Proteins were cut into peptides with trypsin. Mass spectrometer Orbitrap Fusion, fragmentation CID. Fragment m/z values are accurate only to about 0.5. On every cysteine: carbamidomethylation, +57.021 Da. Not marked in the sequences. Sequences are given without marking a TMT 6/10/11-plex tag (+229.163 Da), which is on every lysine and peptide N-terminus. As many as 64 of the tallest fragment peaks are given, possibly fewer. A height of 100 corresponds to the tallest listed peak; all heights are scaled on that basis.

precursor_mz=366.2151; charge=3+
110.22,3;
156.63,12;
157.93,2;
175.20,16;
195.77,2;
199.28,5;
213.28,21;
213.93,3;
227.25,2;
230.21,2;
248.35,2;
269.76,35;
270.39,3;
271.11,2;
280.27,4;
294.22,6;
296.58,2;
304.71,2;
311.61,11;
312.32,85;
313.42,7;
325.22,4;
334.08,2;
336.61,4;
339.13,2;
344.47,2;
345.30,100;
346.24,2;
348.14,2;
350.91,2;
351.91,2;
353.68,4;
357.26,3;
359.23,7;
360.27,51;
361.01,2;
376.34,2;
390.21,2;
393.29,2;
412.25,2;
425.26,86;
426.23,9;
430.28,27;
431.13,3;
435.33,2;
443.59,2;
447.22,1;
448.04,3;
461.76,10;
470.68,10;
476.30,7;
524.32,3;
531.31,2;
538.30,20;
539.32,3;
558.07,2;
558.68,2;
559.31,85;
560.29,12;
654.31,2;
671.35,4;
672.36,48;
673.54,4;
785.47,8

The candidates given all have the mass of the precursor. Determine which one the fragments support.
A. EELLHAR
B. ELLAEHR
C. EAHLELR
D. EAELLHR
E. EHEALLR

Answer: D
b and y ions matched: 6 for A, 7 for B, 5 for C, 14 for D and 5 for E.

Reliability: confident, 99%
Labelled peaks: 425.26 [y3]; 312.32 [y2]; 559.31 [b3]; 360.27 [precursor-H2O 3+]; 672.36 [b4]; 269.76 [y4 2+]; 430.28 [b2]; 213.28 [y3 2+]; 538.30 [y4]; 175.20 [y1]; 156.63 [y2 2+]; 560.29 [b3 isotope]; 461.76 [b6 2+]; 426.23 [y3 isotope]; 785.47 [b5]; 359.23 [b1]; 294.22 [y2-H2O]; 673.54 [b4 isotope]; 431.13 [b2 isotope]; 110.22 [imm H]; 539.32 [y4 isotope]; 412.25 [b2-H2O]